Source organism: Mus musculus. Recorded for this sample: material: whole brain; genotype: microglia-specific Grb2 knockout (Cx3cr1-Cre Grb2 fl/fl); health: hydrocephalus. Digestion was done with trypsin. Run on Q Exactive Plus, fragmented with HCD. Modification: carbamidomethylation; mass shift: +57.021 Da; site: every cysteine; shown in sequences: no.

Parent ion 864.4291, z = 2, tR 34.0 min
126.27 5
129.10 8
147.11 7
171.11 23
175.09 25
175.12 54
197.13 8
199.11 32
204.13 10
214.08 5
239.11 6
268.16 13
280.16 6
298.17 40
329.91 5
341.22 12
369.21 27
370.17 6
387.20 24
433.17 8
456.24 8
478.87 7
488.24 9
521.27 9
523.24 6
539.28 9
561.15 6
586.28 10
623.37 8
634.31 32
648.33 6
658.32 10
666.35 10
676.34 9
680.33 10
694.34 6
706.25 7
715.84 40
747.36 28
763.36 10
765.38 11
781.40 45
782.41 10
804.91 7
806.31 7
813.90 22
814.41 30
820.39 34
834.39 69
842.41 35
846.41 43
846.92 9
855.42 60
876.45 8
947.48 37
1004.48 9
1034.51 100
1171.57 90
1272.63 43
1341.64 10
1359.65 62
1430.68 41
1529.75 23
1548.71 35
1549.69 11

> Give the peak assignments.
* 175.12 = y1
* 387.20 = y3
* 488.24 = y4
* 747.36 = y7
* 834.39 = y8
* 947.48 = y9
* 1034.51 = y10
* 1171.57 = y11
* 586.28 = y11(2+)
* 1272.63 = y12
* 1359.65 = y13
* 680.33 = y13(2+)
* 1430.68 = y14
* 715.84 = y14(2+)
* 1529.75 = y15
* 765.38 = y15(2+)
* 813.90 = y16(2+)
* 199.11 = b2
* 298.17 = b3
* 369.21 = b4
* 456.24 = b5
* 694.34 = b7
* 1341.64 = b14
* 370.17 = y3-NH3
* 804.91 = y16-H2O(2+)
* 280.16 = b3-H2O
* 539.28 = b6-H2O
* 676.34 = b7-H2O
* 763.36 = b8-H2O
* 876.45 = b9-H2O
* 171.11 = a2
* 341.22 = a4
* 855.42 = precursor-H2O(2+)
* 197.13 = int(PV)
* 239.11 = int(TH)
* 268.16 = int(PVA)
* 814.41 = y16(2+) 13C

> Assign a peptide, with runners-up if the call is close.
TPVASTHSISSATTPDR
Conf.: 99%

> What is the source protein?
MAP/microtubule affinity-regulating kinase 3 (Mark3, Q03141), residues 536 to 552.

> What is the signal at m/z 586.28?
The peak at m/z 586.28 is assigned to y11(2+), which represents the last 11 residues (HSISSATTPDR), charge 2+.

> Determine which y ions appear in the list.
y1, y3, y4, y7, y8, y9, y10, y11, y12, y13, y14, y15 and y16.